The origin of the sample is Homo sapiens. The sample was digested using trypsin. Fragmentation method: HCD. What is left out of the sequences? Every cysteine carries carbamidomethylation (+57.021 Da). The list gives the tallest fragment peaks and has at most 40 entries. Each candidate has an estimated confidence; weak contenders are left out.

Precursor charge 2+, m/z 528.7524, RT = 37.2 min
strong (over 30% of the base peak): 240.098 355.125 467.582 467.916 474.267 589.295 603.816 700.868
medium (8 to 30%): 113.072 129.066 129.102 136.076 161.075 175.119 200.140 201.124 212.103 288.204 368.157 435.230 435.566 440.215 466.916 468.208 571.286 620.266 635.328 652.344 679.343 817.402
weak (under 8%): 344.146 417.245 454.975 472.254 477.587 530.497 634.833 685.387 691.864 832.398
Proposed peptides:
1) (pyro)-QQDLDGELR, firm, 99%
Molecular formula: C43H69N13O18
Calculated monoisotopic mass: 1055.4884 Da
Precursor error: +1.8 ppm
Species: Homo sapiens
Annotation: 589.295 (y5), 355.125 (b3), 474.267 (y4), 240.098 (b2), 288.204 (y2), 440.215 (a4), 817.402 (y7), 175.119 (y1), 212.103 (a2), 468.208 (b4), 571.286 (y5-H2O), 417.245 (y3), 344.146 (internal DLD)